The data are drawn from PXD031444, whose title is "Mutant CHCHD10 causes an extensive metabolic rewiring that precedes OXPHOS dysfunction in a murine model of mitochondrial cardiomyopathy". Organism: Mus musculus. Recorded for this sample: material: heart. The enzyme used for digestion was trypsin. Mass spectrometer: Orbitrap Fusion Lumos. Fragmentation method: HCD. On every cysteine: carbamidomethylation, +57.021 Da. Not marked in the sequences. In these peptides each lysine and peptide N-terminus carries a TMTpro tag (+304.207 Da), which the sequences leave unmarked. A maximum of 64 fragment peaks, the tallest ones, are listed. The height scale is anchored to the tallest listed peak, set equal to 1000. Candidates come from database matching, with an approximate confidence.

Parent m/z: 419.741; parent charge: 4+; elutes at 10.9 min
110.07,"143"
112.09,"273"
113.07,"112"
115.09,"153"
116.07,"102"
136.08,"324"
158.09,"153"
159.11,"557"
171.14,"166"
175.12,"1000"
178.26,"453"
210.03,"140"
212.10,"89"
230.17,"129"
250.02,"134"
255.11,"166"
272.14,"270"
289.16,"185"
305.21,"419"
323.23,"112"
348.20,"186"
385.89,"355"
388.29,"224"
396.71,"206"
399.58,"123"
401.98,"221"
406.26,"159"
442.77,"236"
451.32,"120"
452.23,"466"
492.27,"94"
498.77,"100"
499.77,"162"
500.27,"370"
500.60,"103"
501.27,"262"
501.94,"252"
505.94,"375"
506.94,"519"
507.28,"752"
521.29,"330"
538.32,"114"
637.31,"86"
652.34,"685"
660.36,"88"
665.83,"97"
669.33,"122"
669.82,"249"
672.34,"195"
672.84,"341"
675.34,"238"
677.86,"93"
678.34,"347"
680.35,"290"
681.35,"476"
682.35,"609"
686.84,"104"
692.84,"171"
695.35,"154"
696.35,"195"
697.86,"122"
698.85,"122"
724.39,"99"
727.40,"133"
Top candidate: TDRDKYNR, 99%
Molecular formula: C59[13C]14H120N18[15N]4O22
Bond coverage: 6 of 7
Peak annotations: 112.09 (immonium R-17), 136.08 (immonium Y), 158.09 (y(1)-17), 175.12 (y(1)), 272.14 (y(2)-17), 289.16 (y(2)), 305.21 (whole tag), 385.89 (y(6)^3), 396.71 (b(4)^2), 406.26 (b(1)), 442.77 (y(4)^2), 452.23 (y(3)), 521.29 (b(2)), 660.36 (b(3)-17)